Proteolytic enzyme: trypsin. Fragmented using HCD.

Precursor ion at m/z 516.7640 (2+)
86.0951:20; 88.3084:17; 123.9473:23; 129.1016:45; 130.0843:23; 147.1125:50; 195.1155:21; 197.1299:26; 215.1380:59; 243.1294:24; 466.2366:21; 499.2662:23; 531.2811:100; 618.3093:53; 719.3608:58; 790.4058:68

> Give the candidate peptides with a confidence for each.
ELATSPASEK
Confidence in the match: 99%

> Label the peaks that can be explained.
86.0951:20 imm L/I; 88.3084:17 n/a; 123.9473:23 n/a; 129.1016:45 y1-H2O; 130.0843:23 y1-NH3; 147.1125:50 y1; 195.1155:21 n/a; 197.1299:26 n/a; 215.1380:59 a2; 243.1294:24 b2; 466.2366:21 n/a; 499.2662:23 n/a; 531.2811:100 y5; 618.3093:53 y6; 719.3608:58 y7; 790.4058:68 y8

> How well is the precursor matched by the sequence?
A theoretical m/z of 516.7640 puts the error at -0.1 ppm.

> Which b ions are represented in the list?
b2.